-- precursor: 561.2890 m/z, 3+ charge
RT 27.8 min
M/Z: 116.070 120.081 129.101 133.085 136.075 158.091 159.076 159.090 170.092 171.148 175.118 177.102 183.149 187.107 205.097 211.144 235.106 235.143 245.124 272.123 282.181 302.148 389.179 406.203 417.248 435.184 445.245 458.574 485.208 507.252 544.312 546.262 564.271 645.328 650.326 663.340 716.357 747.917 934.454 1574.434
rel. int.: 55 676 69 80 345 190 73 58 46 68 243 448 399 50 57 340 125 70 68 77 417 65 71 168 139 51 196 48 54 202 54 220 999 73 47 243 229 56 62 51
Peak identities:
- y1+ +R, 175.12
- y4+ +GSS, 406.20
- y5+ +T, 507.25
- y6+ +G, 564.27
- y7+ +V, 663.34
- y10+ +GDV, 934.45
- b2+ +GF, 205.10
- b3+ +P, 302.15
- y1-NH3+, 158.09
- y2-NH3+, 245.12
- y4-NH3+, 389.18
- y6-H2O+, 546.26
- y7-H2O+, 645.33
- a2+, 177.10
- internal GT, 159.08
- internal PL-CO, 183.15
- internal PL, 211.14
- internal AY, 235.11
- internal VGD, 272.12
- internal PLA, 282.18
- internal YVGD, 435.18
- internal PLAY, 445.25
- internal PLAYV, 544.31
- imm. F, 120.08
- imm. Y, 136.08
Potential peptides:
#1 GFPLAYVGDVVGTGSSR - 99%
Mods: none | Precursor mass error: -1.2 ppm | Bonds covered: 8 of 16 | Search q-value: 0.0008 | Measured neutral mass: 1680.845 Da | Order not shown by the fragments: G1-F2, L4-V7, G8-V10, G14-S16

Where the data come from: Proteolysis was carried out with trypsin. Precursors were fragmented using HCD.